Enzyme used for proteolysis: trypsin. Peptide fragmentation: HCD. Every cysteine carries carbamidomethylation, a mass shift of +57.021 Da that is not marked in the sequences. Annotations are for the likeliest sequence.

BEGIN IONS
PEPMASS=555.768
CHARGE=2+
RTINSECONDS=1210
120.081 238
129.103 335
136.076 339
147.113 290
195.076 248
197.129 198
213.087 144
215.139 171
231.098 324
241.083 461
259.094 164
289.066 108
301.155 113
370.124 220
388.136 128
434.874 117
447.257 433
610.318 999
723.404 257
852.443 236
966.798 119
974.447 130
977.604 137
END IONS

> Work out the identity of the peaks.
147.113: y1 | 447.257: y4 | 610.318: y5 | 723.404: y6 | 852.443: y7 | 259.094: b2 | 388.136: b3 | 129.103: y1-18 | 241.083: b2-18 | 370.124: b3-18 | 231.098: a2 | 301.155: int SNV | 136.076: immonium Y

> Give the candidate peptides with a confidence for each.
EEEIYSNVK (prob. 99%)